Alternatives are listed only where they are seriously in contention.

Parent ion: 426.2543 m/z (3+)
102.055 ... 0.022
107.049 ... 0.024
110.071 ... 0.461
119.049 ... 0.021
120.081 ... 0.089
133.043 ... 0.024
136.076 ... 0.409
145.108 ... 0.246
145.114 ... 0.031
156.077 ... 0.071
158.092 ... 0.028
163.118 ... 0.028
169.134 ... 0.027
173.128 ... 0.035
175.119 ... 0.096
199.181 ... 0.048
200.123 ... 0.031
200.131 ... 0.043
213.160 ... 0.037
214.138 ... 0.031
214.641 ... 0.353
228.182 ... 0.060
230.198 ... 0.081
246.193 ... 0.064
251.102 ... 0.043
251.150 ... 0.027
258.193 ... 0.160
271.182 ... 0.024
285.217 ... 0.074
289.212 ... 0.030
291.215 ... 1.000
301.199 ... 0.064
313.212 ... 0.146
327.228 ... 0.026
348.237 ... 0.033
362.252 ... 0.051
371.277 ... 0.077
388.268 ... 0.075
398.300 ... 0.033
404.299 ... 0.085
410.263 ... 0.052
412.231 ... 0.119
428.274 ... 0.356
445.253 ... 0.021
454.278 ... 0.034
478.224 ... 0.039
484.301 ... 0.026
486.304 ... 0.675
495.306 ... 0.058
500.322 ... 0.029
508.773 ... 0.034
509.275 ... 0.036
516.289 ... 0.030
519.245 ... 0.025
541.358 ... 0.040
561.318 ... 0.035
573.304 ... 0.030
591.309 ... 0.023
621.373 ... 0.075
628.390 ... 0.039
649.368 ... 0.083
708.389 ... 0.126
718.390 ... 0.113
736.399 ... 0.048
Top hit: [+144.1021]-LLDYSLHK[+144.1021]
Confidence in the match: 99%
PTMs: an iTRAQ 4-plex tag on the N-terminus and an iTRAQ 4-plex tag on K8
Elemental formula: C54[13C]6H97N13[15N]2O15
Theoretical neutral mass: 1275.7431 Da
Precursor mass error: -1.6 ppm
Matched intensity: 68%
Protein: Protein canopy homolog 3 (Cnpy3, Q9DAU1)
Residues: 107-114
Taxon: Mus musculus
Observed mass: 1275.741 Da
Residues whose order the peaks leave open: none
Peak assignments: immonium H 110.071; immonium Y 136.076; whole tag 145.108; y2^2+ 214.641; a1 230.198; internal YS 251.102; internal LH 251.150; b1 258.193; y3^2+ 271.182; y1 291.215; b2 371.277; y2-H2O 410.263; y2 428.274; b3 486.304; y3 541.358; a4 621.373; y4 628.390; b4 649.368; b5-H2O 718.390; b5 736.399

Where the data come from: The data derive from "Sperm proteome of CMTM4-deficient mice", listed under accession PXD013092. Sample species: Mus musculus. Sample conditions: material: sperm; itraq mix: Cmtm4 knockout and wild type. Digest: trypsin. The spectra were recorded on Q Exactive.